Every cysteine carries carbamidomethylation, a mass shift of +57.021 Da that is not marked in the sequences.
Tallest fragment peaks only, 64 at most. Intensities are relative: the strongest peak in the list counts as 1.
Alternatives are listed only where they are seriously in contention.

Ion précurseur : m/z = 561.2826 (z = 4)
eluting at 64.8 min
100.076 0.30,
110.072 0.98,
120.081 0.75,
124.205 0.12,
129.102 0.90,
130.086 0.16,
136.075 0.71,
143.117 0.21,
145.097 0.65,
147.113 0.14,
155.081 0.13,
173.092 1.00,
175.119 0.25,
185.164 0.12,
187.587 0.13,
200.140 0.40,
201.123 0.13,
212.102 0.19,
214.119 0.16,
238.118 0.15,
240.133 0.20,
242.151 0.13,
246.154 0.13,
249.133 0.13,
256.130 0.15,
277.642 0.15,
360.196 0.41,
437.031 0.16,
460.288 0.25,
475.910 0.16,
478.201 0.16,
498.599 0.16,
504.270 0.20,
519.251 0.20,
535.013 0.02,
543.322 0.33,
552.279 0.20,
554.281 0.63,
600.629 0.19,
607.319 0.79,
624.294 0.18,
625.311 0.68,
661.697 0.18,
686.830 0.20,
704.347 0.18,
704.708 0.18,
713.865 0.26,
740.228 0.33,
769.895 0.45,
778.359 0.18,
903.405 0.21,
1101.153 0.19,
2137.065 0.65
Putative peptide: ATTAVNISNHSFFNLAGHGAGR (high, 90%)
Matched intensity: 38%; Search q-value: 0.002; From protein: Aldose 1-epimerase (Galml1, Q8MR63); Organism: Drosophila melanogaster
Peak assignments: 110.072: imm H, 120.081: imm F, 145.097: a2, 155.081: b2-H2O, 173.092: b2, 175.119: y1, 242.151: int. LAG, 249.133: y5 2+, 256.130: b3-H2O, 277.642: y6 2+, 360.196: y4, 554.281: y6, 625.311: y7, 686.830: b13-H2O 2+

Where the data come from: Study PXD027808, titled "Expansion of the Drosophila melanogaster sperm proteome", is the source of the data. Derived from Drosophila melanogaster. Experimental condition: strain: w1118; material: sperm from seminal vesicles; time: 7 days old; medium: cornmeal medium. Digestion of the proteins employed trypsin. The mass spectrometer used for acquisition was Q Exactive.